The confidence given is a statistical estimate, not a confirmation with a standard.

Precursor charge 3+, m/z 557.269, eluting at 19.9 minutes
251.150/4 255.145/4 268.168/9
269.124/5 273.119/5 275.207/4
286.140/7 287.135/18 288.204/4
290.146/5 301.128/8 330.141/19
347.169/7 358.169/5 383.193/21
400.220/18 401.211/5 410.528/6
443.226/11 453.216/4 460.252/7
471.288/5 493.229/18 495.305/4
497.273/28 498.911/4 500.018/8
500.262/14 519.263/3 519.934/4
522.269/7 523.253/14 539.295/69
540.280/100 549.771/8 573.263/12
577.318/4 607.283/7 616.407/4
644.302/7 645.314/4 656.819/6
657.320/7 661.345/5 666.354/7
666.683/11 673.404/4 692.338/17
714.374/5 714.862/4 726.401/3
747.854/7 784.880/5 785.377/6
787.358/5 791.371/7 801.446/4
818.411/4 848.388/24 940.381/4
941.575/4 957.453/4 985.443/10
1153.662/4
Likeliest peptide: TGQAVDIHGFAPDDAR, firm
Modified residues: none | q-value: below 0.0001
Fragment ions: y8 at 848.388; b3 at 287.135; y9²⁺ at 493.229; y13²⁺ at 692.338; y5 at 573.263; y9 at 985.443; y10²⁺ at 549.771; y14-NH3²⁺ at 747.854; y6 at 644.302; internal AVD at 286.140; y12²⁺ iso1 at 657.320; y11²⁺ at 607.283; y7 at 791.371; y12²⁺ at 656.819; y15²⁺ iso1 at 785.377; y15²⁺ at 784.880; b3-H2O at 269.124; b4 at 358.169

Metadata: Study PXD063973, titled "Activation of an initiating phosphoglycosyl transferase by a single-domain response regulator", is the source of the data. Origin (species): Myxococcus xanthus DK 1622. The proteins had been digested by trypsin. Note that the data were acquired on Orbitrap Exploris 480 with HCD fragmentation.